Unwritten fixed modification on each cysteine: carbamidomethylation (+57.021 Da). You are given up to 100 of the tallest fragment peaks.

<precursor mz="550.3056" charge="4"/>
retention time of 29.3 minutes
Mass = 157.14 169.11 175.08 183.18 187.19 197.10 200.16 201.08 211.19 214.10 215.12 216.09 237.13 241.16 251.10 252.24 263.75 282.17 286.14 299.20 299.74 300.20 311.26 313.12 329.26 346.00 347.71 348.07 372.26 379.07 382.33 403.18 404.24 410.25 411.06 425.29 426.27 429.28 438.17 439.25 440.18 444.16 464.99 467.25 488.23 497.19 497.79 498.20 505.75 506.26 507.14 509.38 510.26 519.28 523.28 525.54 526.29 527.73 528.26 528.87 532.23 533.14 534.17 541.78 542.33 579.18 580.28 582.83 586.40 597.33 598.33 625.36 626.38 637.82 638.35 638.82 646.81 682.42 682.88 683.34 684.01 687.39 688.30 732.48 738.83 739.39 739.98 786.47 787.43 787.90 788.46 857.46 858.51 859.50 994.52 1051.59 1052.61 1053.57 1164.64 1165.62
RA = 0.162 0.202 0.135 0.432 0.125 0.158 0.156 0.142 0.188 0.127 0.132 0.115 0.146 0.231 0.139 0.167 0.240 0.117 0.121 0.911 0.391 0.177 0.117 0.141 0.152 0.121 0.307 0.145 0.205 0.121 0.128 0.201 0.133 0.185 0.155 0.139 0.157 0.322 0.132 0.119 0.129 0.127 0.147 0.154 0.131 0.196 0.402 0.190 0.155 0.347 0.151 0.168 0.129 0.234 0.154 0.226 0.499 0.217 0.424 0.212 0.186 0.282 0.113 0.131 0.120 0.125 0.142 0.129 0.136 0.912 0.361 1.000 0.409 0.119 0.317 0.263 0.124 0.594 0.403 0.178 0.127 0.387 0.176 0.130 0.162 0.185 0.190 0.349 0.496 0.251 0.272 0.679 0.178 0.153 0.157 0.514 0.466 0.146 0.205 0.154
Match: SQRGPVPLAQLGHAVQRPVGM - 99%
Mods: none
Chemical formula: C95H160N32O26S
Calculated mass: 2197.1902 Da
Error: +1.4 ppm
Matched intensity: 33%
Source protein: Nucleoplasmin-like domain-containing protein (CHLRE_12g551050v5, A0A2K3D658)
Location: 326-346
Species: Chlamydomonas reinhardtii
Measured neutral mass: 2197.193 Da
Peak identities: 215.12 -> b4²⁺, 263.75 -> b5²⁺, 372.26 -> b3, 403.18 -> y4, 429.28 -> b4, 497.79 -> y9²⁺, 526.29 -> b5 or y10²⁺, 542.33 -> y5-NH3, 582.83 -> y11²⁺, 625.36 -> b6, 626.38 -> b6 13C, 646.81 -> y12²⁺, 682.42 -> y13²⁺, 687.39 -> y6, 688.30 -> y6 13C, 739.39 -> y14²⁺, 786.47 -> y7, 787.43 -> y15²⁺, 857.46 -> y8, 858.51 -> y8 13C, 994.52 -> y9, 1051.59 -> y10, 1164.64 -> y11, 1165.62 -> y11 13C

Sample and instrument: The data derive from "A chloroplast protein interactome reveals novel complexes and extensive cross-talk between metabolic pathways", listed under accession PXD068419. Origin (species): Chlamydomonas reinhardtii. Sample conditions: material: cells; genotype: expressing Venus-3xFLAG-tagged chloroplast protein; treatment: anti-FLAG affinity purification; medium: TP medium, air bubbling, 150 umol photons m-2 s-1 light; extract: FLAG pull-down eluate, in-gel tryptic digest. The proteins had been digested by trypsin. Source instrument: Orbitrap Fusion Lumos. The fragment scans are low resolution (about ±0.5 m/z).